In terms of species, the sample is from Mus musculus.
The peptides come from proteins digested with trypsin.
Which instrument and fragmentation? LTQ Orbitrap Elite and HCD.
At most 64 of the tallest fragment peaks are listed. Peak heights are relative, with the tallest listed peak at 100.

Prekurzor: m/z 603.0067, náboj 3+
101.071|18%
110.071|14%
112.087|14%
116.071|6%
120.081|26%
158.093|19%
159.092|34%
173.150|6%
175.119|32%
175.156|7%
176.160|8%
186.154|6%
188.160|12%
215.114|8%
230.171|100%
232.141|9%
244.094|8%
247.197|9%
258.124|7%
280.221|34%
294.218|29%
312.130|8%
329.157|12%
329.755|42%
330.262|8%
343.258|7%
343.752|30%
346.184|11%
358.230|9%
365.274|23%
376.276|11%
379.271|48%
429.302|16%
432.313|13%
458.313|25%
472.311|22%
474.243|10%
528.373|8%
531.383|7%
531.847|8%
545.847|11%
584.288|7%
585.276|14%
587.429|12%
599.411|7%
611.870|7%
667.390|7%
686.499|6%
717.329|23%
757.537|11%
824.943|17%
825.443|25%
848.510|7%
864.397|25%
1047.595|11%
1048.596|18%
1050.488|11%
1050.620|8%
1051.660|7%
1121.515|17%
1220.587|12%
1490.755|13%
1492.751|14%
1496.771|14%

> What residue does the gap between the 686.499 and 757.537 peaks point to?
The spacing comes out at 71.038. That corresponds to alanine (A), residue mass 71.037.

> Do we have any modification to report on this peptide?
Yes. On the peptide: a TMT 6/10/11-plex tag on the N-terminus and a TMT 6/10/11-plex tag on K1.

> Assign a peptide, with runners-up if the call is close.
[TMT6plex]-K[TMT6plex]VAWFDQQNGR (prob. 99%)

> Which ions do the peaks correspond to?
immonium Q 101.07
immonium R-NH3 112.09
immonium F 120.08
y1-NH3 158.09
immonium W 159.09
y1 175.12
y2-NH3 215.11
cleaved tag 230.17
y2 232.14
internal DQ 244.09
internal AW 258.12
b1++ 294.22
y3-NH3 329.16
b2++ 343.75
y3 346.18
b3++ 379.27
b4++ 472.31
y4 474.24
b5++ 545.85
y5-NH3 585.28
b1 587.43
b7++ 667.39
b2 686.50
y6 717.33
b3 757.54
y7 864.40
y9 1121.52
y10 1220.59

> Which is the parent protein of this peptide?
H1.10 linker histone (H1f10, A0A991ENW0), residues 126 to 136.

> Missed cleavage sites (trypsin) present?
Missed cleavages: 1; C-terminal to K1.

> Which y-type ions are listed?
y1, y2, y3, y4, y6, y7, y9 and y10.

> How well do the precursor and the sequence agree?
The m/z should be 603.0054 in theory, so the error is +2.2 ppm.